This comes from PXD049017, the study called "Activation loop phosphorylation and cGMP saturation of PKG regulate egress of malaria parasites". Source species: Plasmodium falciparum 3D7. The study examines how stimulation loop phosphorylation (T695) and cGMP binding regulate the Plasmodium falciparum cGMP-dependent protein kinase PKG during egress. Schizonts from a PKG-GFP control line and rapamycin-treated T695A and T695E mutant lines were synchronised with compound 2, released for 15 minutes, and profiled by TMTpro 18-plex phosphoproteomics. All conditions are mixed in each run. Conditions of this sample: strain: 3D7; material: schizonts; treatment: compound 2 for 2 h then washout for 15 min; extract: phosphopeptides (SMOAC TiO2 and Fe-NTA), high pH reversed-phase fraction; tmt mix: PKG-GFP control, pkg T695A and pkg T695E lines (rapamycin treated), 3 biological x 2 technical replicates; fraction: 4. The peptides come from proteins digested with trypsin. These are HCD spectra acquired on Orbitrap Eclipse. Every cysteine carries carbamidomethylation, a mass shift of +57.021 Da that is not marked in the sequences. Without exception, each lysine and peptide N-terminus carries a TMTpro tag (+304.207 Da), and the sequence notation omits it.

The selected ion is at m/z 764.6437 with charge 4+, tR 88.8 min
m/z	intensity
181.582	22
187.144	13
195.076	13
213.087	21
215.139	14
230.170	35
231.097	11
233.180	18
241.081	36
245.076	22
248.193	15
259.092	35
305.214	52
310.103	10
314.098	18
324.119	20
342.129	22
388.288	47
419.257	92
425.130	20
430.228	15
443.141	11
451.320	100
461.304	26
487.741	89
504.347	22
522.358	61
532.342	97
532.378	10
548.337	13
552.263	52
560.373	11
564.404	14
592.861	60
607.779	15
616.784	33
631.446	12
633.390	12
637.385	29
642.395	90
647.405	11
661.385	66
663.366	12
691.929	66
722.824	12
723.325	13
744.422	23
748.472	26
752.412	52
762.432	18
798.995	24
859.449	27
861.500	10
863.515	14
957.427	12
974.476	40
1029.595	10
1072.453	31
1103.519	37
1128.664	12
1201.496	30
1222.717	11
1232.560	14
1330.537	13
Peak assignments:
- int TL-CO, 187.144
- int ET-H2O, 213.087
- int TL, 215.139
- int ET, 231.097
- int EE-H2O, 241.081
- int DE, 245.076
- int EE, 259.092
- cleaved tag, 305.214
- b1+, 419.257
- y1+, 451.320
- a2+, 504.347
- y2+, 522.358
- b2+, 532.342
- int VK, 532.378
- int KD, 548.337
- y5++, 592.861
- int VVK, 631.446
- a3+, 633.390
- y3+, 637.385
- y6++, 642.395
- int VKD, 647.405
- b3+, 661.385
- int KDD, 663.366
- y7++, 691.929
- b4-H3PO4+, 744.422
- y8++, 748.472
- y4+, 752.412
- int VKDD, 762.432
- y9++, 798.995
- b5-H3PO4+, 859.449
- y10++, 863.515
- b5+, 957.427
- b6-H3PO4+, 974.476
- b6+, 1072.453
- b7-H3PO4+, 1103.519
- b7+, 1201.496
- b8-H3PO4+, 1232.560
- b8+, 1330.537
ID: NIET(+79.97)DDEEETLVVKDDAK (0.99)
Formula: C109[13C]21H215N24[15N]6O50P
Calculated monoisotopic mass: 3054.5468 Da
Mass error: -0.3 ppm
Protein match: Mature parasite-infected erythrocyte surface antigen (PF3D7_0500800, Q8I492)